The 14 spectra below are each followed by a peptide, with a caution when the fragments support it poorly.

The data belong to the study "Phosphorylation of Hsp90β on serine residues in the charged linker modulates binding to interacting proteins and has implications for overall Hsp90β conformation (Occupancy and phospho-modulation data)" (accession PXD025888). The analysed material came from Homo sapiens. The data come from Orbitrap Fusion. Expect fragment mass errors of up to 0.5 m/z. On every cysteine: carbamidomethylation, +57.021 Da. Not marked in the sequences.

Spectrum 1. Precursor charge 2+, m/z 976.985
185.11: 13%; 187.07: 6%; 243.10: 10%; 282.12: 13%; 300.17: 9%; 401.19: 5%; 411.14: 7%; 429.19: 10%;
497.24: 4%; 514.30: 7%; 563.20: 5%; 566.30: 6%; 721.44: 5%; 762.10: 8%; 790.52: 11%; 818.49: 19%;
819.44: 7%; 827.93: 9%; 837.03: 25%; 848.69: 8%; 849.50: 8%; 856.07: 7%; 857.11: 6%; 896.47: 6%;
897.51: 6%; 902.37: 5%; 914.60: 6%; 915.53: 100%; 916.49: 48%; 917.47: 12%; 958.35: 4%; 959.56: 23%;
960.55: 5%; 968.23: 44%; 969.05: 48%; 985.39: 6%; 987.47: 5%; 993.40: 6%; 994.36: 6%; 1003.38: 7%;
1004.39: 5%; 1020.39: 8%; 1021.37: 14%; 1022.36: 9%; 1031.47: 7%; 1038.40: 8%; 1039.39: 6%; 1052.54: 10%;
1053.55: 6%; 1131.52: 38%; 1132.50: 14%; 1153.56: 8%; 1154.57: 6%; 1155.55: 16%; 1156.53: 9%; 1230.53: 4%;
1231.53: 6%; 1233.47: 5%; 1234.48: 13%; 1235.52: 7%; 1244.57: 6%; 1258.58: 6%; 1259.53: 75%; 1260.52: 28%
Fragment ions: 185.11 = y1 +R(+10.01), 282.12 = y2 +P, 721.44 = y6, 818.49 = y7 +P, 915.53 = y8 +P, 1052.54 = y9 +H, 1153.56 = y10 +T, 762.10 = y14^2, 790.52 = y15^2 +G, 856.07 = y16^2 +M, 243.10 = b2 +QN, 1038.40 = b10, 897.51 = y8-18, 1020.39 = b10-18, 1021.37 = b10-17, 968.23 = parent-18^2, 819.44 = y7 isotope, 916.49 = y8 isotope, 1022.36 = b10-17 isotope, 1039.39 = b10 isotope, 1053.55 = y9 isotope, 1154.57 = y10 isotope
Peptide call: QNMGPSGQTHPPPQTLPR(+10.01) (very high)
Modifications: a heavy SILAC label on R18; Monoisotopic mass: 1951.9562 Da; Intensity explained: 42%

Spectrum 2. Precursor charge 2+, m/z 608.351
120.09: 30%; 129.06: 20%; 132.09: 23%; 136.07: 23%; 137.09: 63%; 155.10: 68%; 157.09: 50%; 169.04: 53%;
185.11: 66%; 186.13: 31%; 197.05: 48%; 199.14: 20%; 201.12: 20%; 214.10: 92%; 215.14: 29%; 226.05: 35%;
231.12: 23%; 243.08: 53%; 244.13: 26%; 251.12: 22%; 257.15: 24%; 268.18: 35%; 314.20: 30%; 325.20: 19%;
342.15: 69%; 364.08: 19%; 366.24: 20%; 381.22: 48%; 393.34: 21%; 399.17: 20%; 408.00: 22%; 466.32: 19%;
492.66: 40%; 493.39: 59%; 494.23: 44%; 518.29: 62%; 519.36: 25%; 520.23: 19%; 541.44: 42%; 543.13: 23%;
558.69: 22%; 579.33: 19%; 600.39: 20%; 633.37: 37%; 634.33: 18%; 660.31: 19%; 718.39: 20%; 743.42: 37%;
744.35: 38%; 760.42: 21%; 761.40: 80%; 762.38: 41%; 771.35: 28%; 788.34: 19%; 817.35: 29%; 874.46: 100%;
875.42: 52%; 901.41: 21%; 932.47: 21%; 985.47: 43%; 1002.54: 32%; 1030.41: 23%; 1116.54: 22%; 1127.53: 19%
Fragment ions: 155.10 = y1 +K(+8.01), 268.18 = y2 +L, 381.22 = y3 +L, 518.29 = y4 +H, 633.37 = y5 +D, 761.40 = y6 +Q, 874.46 = y7 +I, 1002.54 = y8 +Q, 1116.54 = y9 +N, 558.69 = y9^2, 214.10 = b2 +VN, 342.15 = b3 +Q, 137.09 = y1-18, 251.12 = y2-17, 197.05 = b2-17, 325.20 = b3-17, 817.35 = b7-18, 314.20 = a3, 519.36 = y4 isotope, 634.33 = y5 isotope, 762.38 = y6 isotope, 875.42 = y7 isotope
Peptide call: VNQIQDHLLK(+8.01) (very high)
Modifications: a heavy SILAC label on K10; Monoisotopic mass: 1214.6863 Da; Intensity explained: 45%

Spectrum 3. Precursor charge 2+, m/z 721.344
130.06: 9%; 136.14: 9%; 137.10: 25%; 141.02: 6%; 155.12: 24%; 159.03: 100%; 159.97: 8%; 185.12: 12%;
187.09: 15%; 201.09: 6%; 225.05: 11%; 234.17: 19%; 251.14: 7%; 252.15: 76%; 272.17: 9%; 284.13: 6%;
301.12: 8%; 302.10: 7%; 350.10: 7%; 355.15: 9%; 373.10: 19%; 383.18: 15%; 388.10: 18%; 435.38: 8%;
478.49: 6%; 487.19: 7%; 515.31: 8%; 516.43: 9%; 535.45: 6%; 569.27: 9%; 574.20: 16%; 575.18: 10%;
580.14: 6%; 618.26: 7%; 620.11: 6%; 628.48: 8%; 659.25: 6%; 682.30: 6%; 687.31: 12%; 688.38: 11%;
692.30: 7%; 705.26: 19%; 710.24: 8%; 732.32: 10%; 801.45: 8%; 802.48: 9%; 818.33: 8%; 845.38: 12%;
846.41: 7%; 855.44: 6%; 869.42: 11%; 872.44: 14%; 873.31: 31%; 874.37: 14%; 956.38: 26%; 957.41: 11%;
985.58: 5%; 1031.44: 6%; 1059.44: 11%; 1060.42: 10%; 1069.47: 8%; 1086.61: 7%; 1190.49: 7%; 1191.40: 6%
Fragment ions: 155.12 = y1 +K(+8.01), 252.15 = y2 +P, 383.18 = y3 +M, 569.27 = y4 +W, 732.32 = y5 +Y, 869.42 = y6 +H, 435.38 = y6^2, 956.38 = y7 +S, 1069.47 = y8 +L, 535.45 = y8^2, 628.48 = y9^2 +W, 187.09 = b2 +AD, 373.10 = b3 +W, 710.24 = b6 +LSH, 873.31 = b7 +Y, 1059.44 = b8 +W, 1190.49 = b9 +M, 137.10 = y1-18, 234.17 = y2-18, 355.15 = b3-18, 692.30 = b6-18, 855.44 = b7-18, 682.30 = a6, 845.38 = a7, 1031.44 = a8, 136.14 = Imm-Y, 874.37 = b7 isotope, 957.41 = y7 isotope, 1191.40 = b9 isotope
Peptide call: ADWLSHYWMPK(+8.01) (very high)
Modifications: a heavy SILAC label on K11; Monoisotopic mass: 1440.6740 Da; Intensity explained: 51%

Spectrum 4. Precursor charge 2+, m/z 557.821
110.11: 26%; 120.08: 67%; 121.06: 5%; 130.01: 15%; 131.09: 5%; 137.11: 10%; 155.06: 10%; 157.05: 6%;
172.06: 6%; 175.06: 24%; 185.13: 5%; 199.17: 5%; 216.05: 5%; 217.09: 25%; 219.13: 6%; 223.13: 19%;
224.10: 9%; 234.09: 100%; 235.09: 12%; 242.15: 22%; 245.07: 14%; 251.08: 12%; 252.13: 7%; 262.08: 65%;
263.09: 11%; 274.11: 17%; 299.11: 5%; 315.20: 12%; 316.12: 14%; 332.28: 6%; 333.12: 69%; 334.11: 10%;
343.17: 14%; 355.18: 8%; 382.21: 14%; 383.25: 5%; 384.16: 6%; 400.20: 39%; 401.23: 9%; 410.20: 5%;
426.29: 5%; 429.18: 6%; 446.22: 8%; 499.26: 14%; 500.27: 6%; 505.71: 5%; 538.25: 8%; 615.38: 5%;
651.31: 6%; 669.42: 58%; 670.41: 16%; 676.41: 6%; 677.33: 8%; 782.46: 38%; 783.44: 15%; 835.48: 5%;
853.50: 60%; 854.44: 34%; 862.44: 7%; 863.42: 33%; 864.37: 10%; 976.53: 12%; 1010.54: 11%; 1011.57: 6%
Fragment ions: 155.06 = y1 +K(+8.01), 242.15 = y2 +S, 343.17 = y3 +T, 400.20 = y4 +G, 499.26 = y5 +V, 669.42 = y7 +LG, 782.46 = y8 +L, 853.50 = y9 +A, 262.08 = b2 +NF, 333.12 = b3 +A, 446.22 = b4 +L, 137.11 = y1-18, 382.21 = y4-18, 538.25 = y6-18, 651.31 = y7-18, 835.48 = y9-18, 245.07 = b2-17, 315.20 = b3-18, 316.12 = b3-17, 429.18 = b4-17, 234.09 = a2, 120.08 = Imm-F, 401.23 = y4 isotope, 500.27 = y5 isotope, 670.41 = y7 isotope, 783.44 = y8 isotope, 854.44 = y9 isotope
Peptide call: NFALLGVGTSK(+8.01) (very high)
Modifications: a heavy SILAC label on K11; Monoisotopic mass: 1113.6274 Da; Intensity explained: 66%

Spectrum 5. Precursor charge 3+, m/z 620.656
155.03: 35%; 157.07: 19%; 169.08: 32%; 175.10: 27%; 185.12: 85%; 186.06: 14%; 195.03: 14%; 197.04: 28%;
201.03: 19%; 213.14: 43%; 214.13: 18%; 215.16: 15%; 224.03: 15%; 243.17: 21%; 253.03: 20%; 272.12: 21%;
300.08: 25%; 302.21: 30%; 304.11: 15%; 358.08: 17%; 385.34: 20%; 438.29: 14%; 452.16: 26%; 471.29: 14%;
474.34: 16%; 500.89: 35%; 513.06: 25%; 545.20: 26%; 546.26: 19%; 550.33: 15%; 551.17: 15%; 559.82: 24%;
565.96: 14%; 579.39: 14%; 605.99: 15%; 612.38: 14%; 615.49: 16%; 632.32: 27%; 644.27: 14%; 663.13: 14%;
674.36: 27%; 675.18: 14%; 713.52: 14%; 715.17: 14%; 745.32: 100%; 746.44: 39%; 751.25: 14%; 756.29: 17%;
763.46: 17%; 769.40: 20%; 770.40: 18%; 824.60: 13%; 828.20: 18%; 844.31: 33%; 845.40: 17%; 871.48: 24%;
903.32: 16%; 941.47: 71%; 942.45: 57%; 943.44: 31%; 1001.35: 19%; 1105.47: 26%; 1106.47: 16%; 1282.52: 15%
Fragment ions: 155.03 = y1 +K(+8.01), 302.21 = y2 +F, 545.20 = y4 +NE, 632.32 = y5 +S, 769.40 = y6 +H, 385.34 = y6^2, 1282.52 = y12, 824.60 = y15^2 +LDH, 213.14 = b2 +VL, 763.46 = b8, 195.03 = b2-18, 605.99 = b12-18^2, 844.31 = b16-18^2, 185.12 = a2, 550.33 = a5 or y15^3
Peptide call: VLLDHGAGINTHSNEFK(+8.01) (very high)
Modifications: a heavy SILAC label on K17; Monoisotopic mass: 1858.9417 Da; Intensity explained: 27%

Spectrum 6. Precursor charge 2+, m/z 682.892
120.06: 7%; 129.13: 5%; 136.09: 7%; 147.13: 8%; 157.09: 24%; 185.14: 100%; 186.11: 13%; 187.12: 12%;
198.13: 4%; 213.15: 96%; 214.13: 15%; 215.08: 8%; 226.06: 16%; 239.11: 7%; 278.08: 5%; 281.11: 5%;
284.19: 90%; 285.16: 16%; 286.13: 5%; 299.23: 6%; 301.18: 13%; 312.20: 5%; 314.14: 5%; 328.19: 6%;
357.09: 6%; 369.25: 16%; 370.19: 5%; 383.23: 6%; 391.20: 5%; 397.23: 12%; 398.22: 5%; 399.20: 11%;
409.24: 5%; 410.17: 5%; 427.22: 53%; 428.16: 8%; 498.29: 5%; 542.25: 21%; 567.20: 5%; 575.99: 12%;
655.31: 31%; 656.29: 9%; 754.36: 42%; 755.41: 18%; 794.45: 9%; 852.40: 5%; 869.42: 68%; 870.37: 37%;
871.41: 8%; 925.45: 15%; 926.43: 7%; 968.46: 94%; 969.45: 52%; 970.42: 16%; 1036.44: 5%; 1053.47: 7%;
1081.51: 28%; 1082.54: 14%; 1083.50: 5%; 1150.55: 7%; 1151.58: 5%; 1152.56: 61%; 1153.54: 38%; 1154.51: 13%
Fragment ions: 299.23 = y2 +NR(+10.01), 427.22 = y3 +Q, 542.25 = y4 +D, 655.31 = y5 +I, 754.36 = y6 +V, 869.42 = y7 +D, 968.46 = y8 +V, 1081.51 = y9 +I, 1152.56 = y10 +A, 213.15 = b2 +LV, 284.19 = b3 +A, 397.23 = b4 +I, 281.11 = y2-18, 409.24 = y3-18, 852.40 = y7-17, 369.25 = a4, 185.14 = y1 or a2, 428.16 = y3 isotope, 656.29 = y5 isotope, 755.41 = y6 isotope, 870.37 = y7 isotope, 969.45 = y8 isotope, 1082.54 = y9 isotope, 1153.54 = y10 isotope
Peptide call: LVAIVDVIDQNR(+10.01) (very high)
Modifications: a heavy SILAC label on R12; Monoisotopic mass: 1363.7699 Da; Intensity explained: 73%

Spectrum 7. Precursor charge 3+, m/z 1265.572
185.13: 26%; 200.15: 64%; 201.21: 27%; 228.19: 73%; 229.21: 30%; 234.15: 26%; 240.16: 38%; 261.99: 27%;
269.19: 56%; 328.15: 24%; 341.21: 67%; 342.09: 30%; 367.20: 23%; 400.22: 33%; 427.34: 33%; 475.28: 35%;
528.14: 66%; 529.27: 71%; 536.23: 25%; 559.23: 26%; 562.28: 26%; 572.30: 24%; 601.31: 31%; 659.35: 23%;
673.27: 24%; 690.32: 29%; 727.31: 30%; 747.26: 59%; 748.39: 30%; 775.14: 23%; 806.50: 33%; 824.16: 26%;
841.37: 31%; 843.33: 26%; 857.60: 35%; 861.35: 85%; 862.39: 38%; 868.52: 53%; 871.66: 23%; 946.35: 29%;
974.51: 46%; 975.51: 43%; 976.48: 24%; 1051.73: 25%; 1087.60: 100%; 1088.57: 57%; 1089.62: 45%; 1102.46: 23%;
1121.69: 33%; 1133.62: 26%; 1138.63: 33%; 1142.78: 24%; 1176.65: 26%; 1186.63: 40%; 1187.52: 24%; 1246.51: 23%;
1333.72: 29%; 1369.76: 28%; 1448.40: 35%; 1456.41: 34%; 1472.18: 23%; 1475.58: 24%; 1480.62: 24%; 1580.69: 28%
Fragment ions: no ion series assigned
Peptide call: not identified

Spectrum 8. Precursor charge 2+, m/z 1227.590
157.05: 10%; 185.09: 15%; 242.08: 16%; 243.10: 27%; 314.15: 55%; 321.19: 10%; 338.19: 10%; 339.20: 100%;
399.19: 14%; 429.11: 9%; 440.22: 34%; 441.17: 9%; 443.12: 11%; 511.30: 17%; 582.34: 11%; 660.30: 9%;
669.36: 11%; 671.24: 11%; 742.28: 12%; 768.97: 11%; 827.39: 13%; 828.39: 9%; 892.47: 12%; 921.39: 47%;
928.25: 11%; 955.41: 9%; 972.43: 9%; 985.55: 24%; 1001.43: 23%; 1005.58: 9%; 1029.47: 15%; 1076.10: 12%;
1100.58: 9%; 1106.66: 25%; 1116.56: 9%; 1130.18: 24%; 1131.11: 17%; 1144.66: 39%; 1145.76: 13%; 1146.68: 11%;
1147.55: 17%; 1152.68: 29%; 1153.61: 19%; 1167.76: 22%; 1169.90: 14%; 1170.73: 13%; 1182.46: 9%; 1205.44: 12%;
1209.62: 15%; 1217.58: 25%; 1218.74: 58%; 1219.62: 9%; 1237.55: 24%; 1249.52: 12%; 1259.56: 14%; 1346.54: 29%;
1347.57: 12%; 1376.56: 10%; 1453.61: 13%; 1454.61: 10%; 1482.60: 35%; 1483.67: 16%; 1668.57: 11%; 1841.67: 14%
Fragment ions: 242.08 = y2 +SK(+8.01), 339.20 = y3 +P, 440.22 = y4 +T, 511.30 = y5 +A, 582.34 = y6 +A, 669.36 = y7 +S, 827.39 = y9 +SA, 1001.43 = y11 +SS, 1116.56 = y12 +D, 1217.58 = y13 +T, 1346.54 = y14 +E, 1482.60 = y15 +K(+8.01), 742.28 = y15^2, 892.47 = y18^2 +DSV, 1106.66 = y22^2, 243.10 = b2 +LE, 314.15 = b3 +A, 671.24 = b6 +IED, 972.43 = b9 +DSV, 1237.55 = b11 +K(+8.01)E, 1453.61 = b13 +TD, 321.19 = y3-18, 1005.58 = y20-18^2, 955.41 = b9-17, 399.19 = a4, 1209.62 = a11, 1218.74 = parent-18^2, 441.17 = y4 isotope, 828.39 = y9 isotope, 1347.57 = y14 isotope, 1454.61 = b13 isotope, 1483.67 = y15 isotope
Peptide call: LEAIEDDSVK(+8.01)ETDSSSASAATPSK(+8.01) (very high)
Modifications: a heavy SILAC label on K10 and a heavy SILAC label on K24; Monoisotopic mass: 2453.1628 Da; Intensity explained: 58%

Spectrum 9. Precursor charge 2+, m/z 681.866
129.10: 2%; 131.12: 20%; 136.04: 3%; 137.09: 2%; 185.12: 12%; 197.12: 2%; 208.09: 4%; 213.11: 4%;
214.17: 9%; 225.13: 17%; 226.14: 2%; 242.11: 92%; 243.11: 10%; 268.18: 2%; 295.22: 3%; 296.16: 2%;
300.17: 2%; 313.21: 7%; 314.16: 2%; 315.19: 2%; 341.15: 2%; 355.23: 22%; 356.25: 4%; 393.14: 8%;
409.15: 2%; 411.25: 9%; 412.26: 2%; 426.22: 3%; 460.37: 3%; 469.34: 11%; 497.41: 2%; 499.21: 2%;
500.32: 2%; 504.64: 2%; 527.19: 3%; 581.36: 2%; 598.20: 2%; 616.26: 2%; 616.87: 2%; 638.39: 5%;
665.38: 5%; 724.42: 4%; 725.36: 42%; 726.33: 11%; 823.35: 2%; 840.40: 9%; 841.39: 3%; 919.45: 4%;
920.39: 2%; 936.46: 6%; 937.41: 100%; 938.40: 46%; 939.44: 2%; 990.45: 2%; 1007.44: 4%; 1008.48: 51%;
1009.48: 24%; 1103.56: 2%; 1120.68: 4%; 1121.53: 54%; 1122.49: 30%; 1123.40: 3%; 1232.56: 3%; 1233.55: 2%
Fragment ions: 185.12 = y1 +R(+10.01), 314.16 = y2 +E, 411.25 = y3 +P, 581.36 = y5 +GL, 725.36 = y7 +SG, 840.40 = y8 +D, 937.41 = y9 +P, 469.34 = y9^2, 1008.48 = y10 +A, 1121.53 = y11 +I, 242.11 = b2 +IQ, 355.23 = b3 +I, 426.22 = b4 +A, 393.14 = y3-18, 919.45 = y9-18, 990.45 = y10-18, 1103.56 = y11-18, 1232.56 = y12-17, 225.13 = b2-17, 214.17 = a2, 356.25 = b3 isotope, 412.26 = y3 isotope, 726.33 = y7 isotope, 841.39 = y8 isotope, 938.40 = y9 isotope, 1009.48 = y10 isotope, 1122.49 = y11 isotope, 1233.55 = y12-17 isotope
Peptide call: IQIAPDSGGLPER(+10.01) (very high)
Modifications: a heavy SILAC label on R13; Monoisotopic mass: 1361.7178 Da; Intensity explained: 82%

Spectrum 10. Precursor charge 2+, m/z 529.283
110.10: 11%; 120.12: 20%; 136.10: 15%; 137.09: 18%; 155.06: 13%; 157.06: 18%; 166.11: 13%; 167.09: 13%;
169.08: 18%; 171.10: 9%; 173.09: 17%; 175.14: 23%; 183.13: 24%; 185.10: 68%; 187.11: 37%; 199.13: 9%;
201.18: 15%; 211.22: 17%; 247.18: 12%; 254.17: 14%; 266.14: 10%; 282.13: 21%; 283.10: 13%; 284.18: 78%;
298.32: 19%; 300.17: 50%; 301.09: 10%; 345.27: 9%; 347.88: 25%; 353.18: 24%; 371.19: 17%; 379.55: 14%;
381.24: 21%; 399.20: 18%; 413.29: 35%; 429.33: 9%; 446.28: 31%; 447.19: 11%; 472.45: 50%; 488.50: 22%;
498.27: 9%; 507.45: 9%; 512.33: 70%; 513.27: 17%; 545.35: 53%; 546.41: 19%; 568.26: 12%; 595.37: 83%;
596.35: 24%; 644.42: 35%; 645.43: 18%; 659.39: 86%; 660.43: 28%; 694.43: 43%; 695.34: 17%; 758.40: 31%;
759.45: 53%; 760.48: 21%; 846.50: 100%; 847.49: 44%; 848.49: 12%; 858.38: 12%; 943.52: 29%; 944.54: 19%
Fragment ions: 185.10 = y1 +R(+10.01), 284.18 = y2 +V, 413.29 = y3 +E, 512.33 = y4 +V, 659.39 = y5 +M(+15.99), 758.40 = y6 +V, 187.11 = b2 +EG, 300.17 = b3 +L, 399.20 = b4 +V, 266.14 = y2-18, 169.08 = b2-18, 282.13 = b3-18, 381.24 = b4-18, 513.27 = y4 isotope, 660.43 = y5 isotope
Peptide call: EGLVM(+15.99)VEVR(+10.01) (very high)
Modifications: oxidation on M5 and a heavy SILAC label on R9; Monoisotopic mass: 1056.5513 Da; Intensity explained: 34%

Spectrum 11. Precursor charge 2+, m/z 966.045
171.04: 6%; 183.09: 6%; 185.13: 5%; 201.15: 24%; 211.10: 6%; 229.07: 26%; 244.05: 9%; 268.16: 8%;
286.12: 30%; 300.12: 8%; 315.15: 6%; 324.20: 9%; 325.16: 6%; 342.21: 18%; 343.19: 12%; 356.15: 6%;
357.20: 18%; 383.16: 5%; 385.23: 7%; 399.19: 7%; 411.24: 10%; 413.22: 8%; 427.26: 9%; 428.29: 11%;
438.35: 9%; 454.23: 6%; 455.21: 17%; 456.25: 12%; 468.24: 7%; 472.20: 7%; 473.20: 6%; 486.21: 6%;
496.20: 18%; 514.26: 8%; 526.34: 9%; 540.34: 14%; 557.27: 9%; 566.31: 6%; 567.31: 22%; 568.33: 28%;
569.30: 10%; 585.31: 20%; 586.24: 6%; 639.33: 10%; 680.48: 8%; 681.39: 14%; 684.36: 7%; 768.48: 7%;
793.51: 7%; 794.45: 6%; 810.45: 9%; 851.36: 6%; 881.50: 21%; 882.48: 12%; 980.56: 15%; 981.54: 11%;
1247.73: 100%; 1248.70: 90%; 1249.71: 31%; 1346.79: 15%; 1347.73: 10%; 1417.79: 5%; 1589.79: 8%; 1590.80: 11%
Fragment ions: 268.16 = y2 +LK(+8.01), 438.35 = y4 +AV, 680.48 = y6 +IE, 793.51 = y7 +L, 1247.73 = y11, 1346.79 = y12 +V, 1417.79 = y13 +A, 1589.79 = y15 +GD, 229.07 = b2 +EV, 342.21 = b3 +L, 399.19 = b4 +G, 514.26 = b5 +D, 585.31 = b6 +A, 684.36 = b7 +V, 211.10 = b2-18, 324.20 = b3-18, 496.20 = b5-18, 201.15 = a2, 486.21 = a5, 557.27 = a6, 567.31 = y5 or b6-18, 586.24 = b6 isotope, 1248.70 = y11 isotope, 1347.73 = y12 isotope
Peptide call: EVLGDAVPDEILIEAVLK(+8.01) (very high)
Modifications: a heavy SILAC label on K18; Monoisotopic mass: 1930.0754 Da; Intensity explained: 51%

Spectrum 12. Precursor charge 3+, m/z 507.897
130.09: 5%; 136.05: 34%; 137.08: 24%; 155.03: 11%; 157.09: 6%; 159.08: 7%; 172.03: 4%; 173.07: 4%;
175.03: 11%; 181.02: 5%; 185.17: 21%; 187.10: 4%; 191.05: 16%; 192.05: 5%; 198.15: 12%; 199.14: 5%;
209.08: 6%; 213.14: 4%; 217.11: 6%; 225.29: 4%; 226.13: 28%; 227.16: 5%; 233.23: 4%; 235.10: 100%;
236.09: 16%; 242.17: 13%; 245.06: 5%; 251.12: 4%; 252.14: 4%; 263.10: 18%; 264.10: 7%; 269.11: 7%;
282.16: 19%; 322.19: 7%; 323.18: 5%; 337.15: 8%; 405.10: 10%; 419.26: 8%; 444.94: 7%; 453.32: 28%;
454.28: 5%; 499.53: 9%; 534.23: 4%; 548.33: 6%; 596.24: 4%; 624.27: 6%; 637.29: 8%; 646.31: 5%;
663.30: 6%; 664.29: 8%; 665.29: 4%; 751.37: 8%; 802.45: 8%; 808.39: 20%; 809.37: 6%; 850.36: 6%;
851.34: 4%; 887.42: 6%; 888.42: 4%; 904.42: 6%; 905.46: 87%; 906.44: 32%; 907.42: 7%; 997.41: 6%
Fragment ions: 185.17 = y1 +R(+10.01), 282.16 = y2 +P, 419.26 = y3 +H, 637.29 = y5 +MS, 751.37 = y6 +N, 808.39 = y7 +G, 405.10 = y7^2, 905.46 = y8 +P, 453.32 = y8^2, 263.10 = b2 +DF, 887.42 = y8-18, 235.10 = a2, 809.37 = y7 isotope, 906.44 = y8 isotope
Peptide call: DFEPQPGNMSHPR(+10.01) (very high)
Modifications: a heavy SILAC label on R13; Monoisotopic mass: 1520.6706 Da; Intensity explained: 49%

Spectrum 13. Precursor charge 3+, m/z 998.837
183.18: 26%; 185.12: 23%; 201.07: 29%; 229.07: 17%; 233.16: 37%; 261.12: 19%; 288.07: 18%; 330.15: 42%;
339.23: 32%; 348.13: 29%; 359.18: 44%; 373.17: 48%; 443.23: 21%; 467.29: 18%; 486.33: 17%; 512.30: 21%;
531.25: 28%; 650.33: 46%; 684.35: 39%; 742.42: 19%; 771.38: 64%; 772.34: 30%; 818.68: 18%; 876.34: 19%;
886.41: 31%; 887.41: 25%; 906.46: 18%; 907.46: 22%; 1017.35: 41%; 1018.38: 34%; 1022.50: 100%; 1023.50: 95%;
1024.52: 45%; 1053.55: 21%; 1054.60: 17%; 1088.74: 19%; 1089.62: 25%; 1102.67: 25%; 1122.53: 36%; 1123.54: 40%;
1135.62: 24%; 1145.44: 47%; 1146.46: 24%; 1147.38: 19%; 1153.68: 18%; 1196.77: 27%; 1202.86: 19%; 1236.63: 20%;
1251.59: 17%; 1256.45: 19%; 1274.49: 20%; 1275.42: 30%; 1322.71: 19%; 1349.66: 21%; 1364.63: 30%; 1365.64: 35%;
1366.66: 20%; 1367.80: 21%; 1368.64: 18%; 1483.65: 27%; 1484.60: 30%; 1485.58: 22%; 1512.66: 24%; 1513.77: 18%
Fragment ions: no ion series assigned
Peptide call: not identified

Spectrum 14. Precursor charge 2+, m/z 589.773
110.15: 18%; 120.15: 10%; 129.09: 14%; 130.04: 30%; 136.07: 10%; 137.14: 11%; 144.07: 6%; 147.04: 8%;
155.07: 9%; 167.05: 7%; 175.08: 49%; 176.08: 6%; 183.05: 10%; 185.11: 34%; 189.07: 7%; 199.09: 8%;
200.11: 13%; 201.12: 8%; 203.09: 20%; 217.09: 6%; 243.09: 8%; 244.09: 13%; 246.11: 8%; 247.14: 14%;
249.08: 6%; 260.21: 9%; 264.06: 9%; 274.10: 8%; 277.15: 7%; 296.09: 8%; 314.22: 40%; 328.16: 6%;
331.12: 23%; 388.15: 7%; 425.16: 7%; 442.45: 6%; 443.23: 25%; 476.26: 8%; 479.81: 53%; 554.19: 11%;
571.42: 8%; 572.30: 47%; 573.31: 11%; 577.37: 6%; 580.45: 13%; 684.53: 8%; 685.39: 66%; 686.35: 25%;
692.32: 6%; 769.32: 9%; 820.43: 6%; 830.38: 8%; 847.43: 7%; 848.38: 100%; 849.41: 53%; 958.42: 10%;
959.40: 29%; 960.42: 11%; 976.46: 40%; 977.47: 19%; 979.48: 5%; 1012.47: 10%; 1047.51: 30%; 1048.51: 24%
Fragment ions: 185.11 = y1 +R(+10.01), 314.22 = y2 +E, 443.23 = y3 +E, 572.30 = y4 +E, 685.39 = y5 +L, 848.38 = y6 +Y, 976.46 = y7 +Q, 1047.51 = y8 +A, 203.09 = b2 +MA, 331.12 = b3 +Q, 167.05 = y1-18, 296.09 = y2-18, 830.38 = y6-18, 958.42 = y7-18, 959.40 = y7-17, 479.81 = y7-18^2, 476.26 = b4-18, 847.43 = b7-18, 175.08 = a2, 136.07 = Imm-Y, 573.31 = y4 isotope, 686.35 = y5 isotope, 849.41 = y6 isotope, 960.42 = y7-17 isotope, 977.47 = y7 isotope, 1048.51 = y8 isotope
Peptide call: MAQYLEEER(+10.01) (very high)
Modifications: a heavy SILAC label on R9; Monoisotopic mass: 1177.5313 Da; Intensity explained: 68%